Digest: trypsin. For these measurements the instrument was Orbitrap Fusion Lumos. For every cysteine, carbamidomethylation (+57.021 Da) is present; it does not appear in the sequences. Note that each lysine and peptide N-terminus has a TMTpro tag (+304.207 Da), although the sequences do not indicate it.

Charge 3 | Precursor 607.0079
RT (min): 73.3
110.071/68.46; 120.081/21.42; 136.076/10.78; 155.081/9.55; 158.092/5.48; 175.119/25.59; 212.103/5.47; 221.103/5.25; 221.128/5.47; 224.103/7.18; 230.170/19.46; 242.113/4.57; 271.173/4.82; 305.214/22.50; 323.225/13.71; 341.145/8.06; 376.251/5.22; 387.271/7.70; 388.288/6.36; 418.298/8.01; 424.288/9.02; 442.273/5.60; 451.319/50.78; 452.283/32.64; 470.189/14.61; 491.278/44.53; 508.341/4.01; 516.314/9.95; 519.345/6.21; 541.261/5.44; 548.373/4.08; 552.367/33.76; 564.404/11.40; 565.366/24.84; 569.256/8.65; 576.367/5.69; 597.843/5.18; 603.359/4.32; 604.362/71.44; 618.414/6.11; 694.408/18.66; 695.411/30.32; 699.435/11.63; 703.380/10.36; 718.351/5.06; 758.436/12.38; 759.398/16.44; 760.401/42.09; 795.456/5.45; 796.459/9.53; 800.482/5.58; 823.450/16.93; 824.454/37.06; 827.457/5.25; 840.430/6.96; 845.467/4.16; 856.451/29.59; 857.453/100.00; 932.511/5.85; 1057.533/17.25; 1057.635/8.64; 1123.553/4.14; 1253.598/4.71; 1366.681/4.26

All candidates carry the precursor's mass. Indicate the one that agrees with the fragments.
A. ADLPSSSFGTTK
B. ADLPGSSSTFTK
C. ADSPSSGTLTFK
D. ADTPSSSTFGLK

ADLPGSSSTFTK, candidate B.

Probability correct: 99%
Annotated peaks: 604.36 b3; 451.32 y1; 491.28 b2; 552.37 y2; 305.21 tag ion; 120.08 F immonium; 758.44 b5; 699.44 y3; 224.10 internal PGS-H2O; 576.37 a3; 800.48 y4; 827.46 b6-H2O; 376.25 b1; 242.11 internal PGS; 845.47 b6
Probable second peptide in the scan: FLEEHPGGEEVLR, charge 3, m/z 605.99; its peaks: 175.12 y1; 387.27 y3; 516.31 y4; 565.37 b2; 694.41 b3; 759.40 y7; 823.45 b4; 856.45 y8